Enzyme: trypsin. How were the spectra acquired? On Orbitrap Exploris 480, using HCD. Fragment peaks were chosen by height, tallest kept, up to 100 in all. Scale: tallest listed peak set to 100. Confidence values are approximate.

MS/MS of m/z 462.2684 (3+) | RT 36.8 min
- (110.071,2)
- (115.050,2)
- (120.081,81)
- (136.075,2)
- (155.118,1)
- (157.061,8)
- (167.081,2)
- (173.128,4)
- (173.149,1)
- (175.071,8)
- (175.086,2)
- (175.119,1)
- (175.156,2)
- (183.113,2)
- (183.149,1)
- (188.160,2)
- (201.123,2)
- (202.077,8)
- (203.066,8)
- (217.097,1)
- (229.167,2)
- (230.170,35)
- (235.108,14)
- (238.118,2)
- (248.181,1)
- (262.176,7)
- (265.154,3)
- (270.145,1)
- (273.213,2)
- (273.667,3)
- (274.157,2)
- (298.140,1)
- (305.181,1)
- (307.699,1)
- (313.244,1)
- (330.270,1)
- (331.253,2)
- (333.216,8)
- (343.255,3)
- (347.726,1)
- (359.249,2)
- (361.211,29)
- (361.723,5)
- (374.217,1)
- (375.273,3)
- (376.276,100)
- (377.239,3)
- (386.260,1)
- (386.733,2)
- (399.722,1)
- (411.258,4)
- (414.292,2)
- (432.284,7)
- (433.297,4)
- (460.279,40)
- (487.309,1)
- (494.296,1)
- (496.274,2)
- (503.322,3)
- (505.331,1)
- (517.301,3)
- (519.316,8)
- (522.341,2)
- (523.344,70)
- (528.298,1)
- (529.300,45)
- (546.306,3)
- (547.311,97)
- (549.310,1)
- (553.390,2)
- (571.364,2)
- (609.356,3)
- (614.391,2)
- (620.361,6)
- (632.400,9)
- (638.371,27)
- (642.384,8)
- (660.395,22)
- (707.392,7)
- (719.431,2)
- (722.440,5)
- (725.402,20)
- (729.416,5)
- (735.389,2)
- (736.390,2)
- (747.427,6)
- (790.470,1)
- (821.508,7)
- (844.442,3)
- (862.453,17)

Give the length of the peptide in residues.
It contains 8 residues.

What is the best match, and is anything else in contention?
[TMT6plex]-MVSLSDFK[TMT6plex] (99%)

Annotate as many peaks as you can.
120.081 [immonium F], 173.128 [int. SL-CO], 175.071 [int. SD-CO], 183.113 [int. SL-H2O], 201.123 [int. SL], 203.066 [int. SD], 230.170 [intact tag], 262.176 [y2++], 333.216 [a1], 359.249 [y1-NH3], 361.211 [b1], 376.276 [y1], 432.284 [a2], 460.279 [b2], 505.331 [y2-H2O], 519.316 [a3], 523.344 [y2], 529.300 [b3-H2O], 547.311 [b3], 620.361 [y3-H2O], 632.400 [a4], 638.371 [y3], 642.384 [b4-H2O], 660.395 [b4], 707.392 [y4-H2O], 719.431 [a5], 725.402 [y4], 729.416 [b5-H2O], 747.427 [b5], 844.442 [b6-H2O], 862.453 [b6]

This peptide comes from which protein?
Redoxin (AOB46_14665, A0A0N0IVK5, Chryseobacterium indologenes), residues 60 to 67 (other genes whose proteins hold it: 1).

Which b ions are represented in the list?
b1, b2, b3, b4, b5 and b6.